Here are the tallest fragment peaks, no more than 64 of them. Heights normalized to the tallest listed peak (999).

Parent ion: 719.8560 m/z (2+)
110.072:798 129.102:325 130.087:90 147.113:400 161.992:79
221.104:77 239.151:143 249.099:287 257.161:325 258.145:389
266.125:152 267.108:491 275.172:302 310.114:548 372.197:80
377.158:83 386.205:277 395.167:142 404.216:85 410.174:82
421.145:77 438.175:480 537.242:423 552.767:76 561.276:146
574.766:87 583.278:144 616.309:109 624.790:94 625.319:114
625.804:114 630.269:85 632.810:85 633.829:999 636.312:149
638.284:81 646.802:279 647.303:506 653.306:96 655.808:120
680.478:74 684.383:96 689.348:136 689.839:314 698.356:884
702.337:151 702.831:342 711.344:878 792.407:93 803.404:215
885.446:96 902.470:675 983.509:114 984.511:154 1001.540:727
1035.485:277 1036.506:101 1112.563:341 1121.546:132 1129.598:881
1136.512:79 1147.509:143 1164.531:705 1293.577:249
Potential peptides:
1) (carb)-EHQVVRNEEQK | 99%
Error: +1.0 ppm
Matched intensity: 70%
Bond coverage: 9 of 10
Order not fixed by the main ion series: N7-E8
Annotation:
633.829 → y10^2
1129.598 → y9
711.344 → precursor-NH3^2
110.072 → imm H
1001.540 → y8
1164.531 → b9
902.470 → y7
310.114 → b2
647.303 → y5
438.175 → b3
537.242 → b4
147.113 → y1
258.145 → y2-NH3
1112.563 → y9-NH3
257.161 → y2-H2O
129.102 → y1-H2O
275.172 → y2
646.802 → b10^2
386.205 → y3-H2O
1035.485 → b8
803.404 → y6
984.511 → y8-NH3
266.125 → HQ internal
636.312 → b5
1147.509 → b9-NH3
625.319 → y10-NH3^2
885.446 → y7-NH3
792.407 → b6
130.087 → y1-NH3
630.269 → y5-NH3
404.216 → y3
410.174 → a3
638.284 → b10-NH3^2
421.145 → b3-NH3

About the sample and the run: Species sampled: Homo sapiens. Experimental condition: strain: U2OS; treatment: hydroxyurea; time: 2 h; extract: His10-SUMO-2 conjugate purification (denaturing). Proteins were cut into peptides with trypsin. The peptide ions were fragmented by HCD.